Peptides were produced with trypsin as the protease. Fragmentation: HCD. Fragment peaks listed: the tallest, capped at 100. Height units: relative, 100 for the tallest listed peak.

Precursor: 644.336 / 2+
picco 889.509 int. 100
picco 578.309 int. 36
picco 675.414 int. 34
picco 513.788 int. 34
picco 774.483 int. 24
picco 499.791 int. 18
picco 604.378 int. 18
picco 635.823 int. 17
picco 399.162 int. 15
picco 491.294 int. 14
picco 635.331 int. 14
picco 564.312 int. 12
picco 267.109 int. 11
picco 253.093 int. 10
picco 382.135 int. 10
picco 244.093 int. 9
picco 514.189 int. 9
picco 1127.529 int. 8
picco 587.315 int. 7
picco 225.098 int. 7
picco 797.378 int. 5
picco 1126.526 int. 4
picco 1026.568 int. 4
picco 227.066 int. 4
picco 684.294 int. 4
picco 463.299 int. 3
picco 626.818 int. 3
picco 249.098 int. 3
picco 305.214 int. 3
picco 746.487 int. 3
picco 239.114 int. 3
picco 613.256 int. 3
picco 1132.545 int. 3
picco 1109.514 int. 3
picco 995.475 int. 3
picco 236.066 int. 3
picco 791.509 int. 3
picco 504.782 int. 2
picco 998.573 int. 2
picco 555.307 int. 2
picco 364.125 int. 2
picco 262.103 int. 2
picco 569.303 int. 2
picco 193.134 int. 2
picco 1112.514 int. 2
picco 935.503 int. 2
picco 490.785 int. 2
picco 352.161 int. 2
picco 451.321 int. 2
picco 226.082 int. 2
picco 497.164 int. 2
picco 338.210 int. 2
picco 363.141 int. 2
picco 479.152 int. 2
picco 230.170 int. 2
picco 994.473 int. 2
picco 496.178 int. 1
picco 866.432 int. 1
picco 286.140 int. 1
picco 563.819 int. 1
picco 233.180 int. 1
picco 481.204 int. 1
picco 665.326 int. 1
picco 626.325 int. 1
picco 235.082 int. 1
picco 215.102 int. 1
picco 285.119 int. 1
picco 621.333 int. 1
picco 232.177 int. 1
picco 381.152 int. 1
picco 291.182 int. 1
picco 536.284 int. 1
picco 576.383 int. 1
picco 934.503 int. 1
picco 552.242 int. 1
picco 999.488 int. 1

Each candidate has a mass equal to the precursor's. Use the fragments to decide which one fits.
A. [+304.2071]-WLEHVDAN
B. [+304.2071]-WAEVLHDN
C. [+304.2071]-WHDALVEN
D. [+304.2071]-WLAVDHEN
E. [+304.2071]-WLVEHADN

Answer: D
Totals of matched b and y ions: 5 for A, 3 for B, 6 for C, 14 for D and 5 for E.

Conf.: firm
Identified fragments: int(VD) = 215.102, int(DH-CO) = 225.098, int(HE-CO) = 239.114, y2-H2O = 244.093, int(HE-H2O) = 249.098, int(DH) = 253.093, y2 = 262.103, int(HE) = 267.109, int(AVD) = 286.140, whole tag = 305.214, int(VDH) = 352.161, y3-H2O = 381.152, y3-NH3 = 382.135, y3 = 399.162, a1 = 463.299, int(VDHE) = 481.204, b1 = 491.294, y4-H2O = 496.178, y4-NH3 = 497.164, b6-H2O++ = 504.782, b6++ = 513.788, y4 = 514.189, b7-H2O++ = 569.303, a2 = 576.383, b7++ = 578.309, b2 = 604.378, y5 = 613.256, precursor-H2O++ = 635.331, precursor-NH3++ = 635.823, b3 = 675.414, y6 = 684.294, a4 = 746.487, b4 = 774.483, y7 = 797.378, b5 = 889.509, a6 = 998.573, b6 = 1026.568